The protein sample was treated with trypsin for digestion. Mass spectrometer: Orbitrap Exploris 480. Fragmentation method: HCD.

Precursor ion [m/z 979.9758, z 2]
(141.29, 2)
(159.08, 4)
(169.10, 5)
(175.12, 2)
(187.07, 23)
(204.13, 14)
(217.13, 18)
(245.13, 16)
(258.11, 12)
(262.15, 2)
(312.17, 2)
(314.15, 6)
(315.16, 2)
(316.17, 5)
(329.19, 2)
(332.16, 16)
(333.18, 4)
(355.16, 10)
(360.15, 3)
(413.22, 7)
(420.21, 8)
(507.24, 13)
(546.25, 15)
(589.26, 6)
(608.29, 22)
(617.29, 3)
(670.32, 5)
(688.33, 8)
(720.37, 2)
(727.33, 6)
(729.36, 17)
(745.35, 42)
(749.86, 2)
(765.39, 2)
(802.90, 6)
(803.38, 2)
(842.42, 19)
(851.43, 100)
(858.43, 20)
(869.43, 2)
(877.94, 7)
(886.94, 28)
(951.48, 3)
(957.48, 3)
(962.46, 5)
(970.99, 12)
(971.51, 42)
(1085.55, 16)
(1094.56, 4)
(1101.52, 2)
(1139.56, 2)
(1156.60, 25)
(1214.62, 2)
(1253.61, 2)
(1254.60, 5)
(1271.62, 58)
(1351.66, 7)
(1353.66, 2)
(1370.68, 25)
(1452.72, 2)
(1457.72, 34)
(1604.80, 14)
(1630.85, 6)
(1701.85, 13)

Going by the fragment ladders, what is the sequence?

Precursor m/z 979.9758, charge 2+, neutral mass 1957.937 Da.

Here is the y series, read from the C-terminus and starting from water plus a proton (19.018):
y2 204.13: +185.11 = a gap (could be G + K, in either order)
y3 333.18: +129.05 = E
y4 420.21: +87.03 = S
y5 507.24: +87.03 = S
y6 608.29: +101.05 = T
y7 745.35: +137.06 = H
y8 858.43: +113.08 = L/I
y9 971.51: +113.08 = L/I
y10 1085.55: +114.04 = N
y11 1156.60: +71.05 = A
y12 1271.62: +115.02 = D
y13 1370.68: +99.06 = V
y14 1457.72: +87.04 = S
y15 1604.80: +147.08 = F
y16 1701.85: +97.05 = P
From: last y ion; to: whole peptide (MH+); difference: 257.09 = a gap (could be E + Q, in either order)

We read the b series from the N-terminus, starting from a proton (1.007):
b 187.07: +186.06 = a gap (could be W, or A + D, or E + G, in either order)
b 258.11: +71.04 = A
b 355.16: +97.05 = P
b 589.26: +234.10 = a gap (could be A + Y, or F + S, or H + P, in either order)
b 688.33: +99.07 = V
b 1101.52: +413.19 = residues not identified by this step
b 1214.62: +113.10 = L/I
b 1351.66: +137.04 = H
b 1452.72: +101.06 = T

Result: [gap 186.06]APFSVDANLLHTSSE[gap 185.11], incomplete where a mass is shown. I and L are not distinguished.

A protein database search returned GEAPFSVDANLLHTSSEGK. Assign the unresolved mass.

Gap 186.06 -> GE (186.064)
Gap 185.11 -> GK (185.116)
The whole peptide comes to 1957.938 Da, against 1957.937 measured.

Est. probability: 99%
Matched peaks:
a2 159.08
internal AP 169.10
b2 187.07
y2 204.13
internal PF-CO 217.13
internal PF 245.13
b3 258.11
internal PFS-H2O 314.15
y3-H2O 315.16
internal APF 316.17
internal PFS 332.16
y3 333.18
b4 355.16
y4 420.21
y5 507.24
internal PFSVD 546.25
b6 589.26
y6 608.29
internal PFSVDA 617.29
b7-H2O 670.32
b7 688.33
y14-H2O 2+ 720.37
y7-H2O 727.33
y14 2+ 729.36
y7 745.35
y15 2+ 802.90
y16-H2O 2+ 842.42
y16 2+ 851.43
y8 858.43
y17-H2O 2+ 877.94
y17 2+ 886.94
y9 971.51
y10 1085.55
b11 1101.52
y11-NH3 1139.56
y11 1156.60
b12 1214.62
y12-H2O 1253.61
y12-NH3 1254.60
y12 1271.62
b13 1351.66
y13-NH3 1353.66
y13 1370.68
b14 1452.72
y14 1457.72
y15 1604.80
y16 1701.85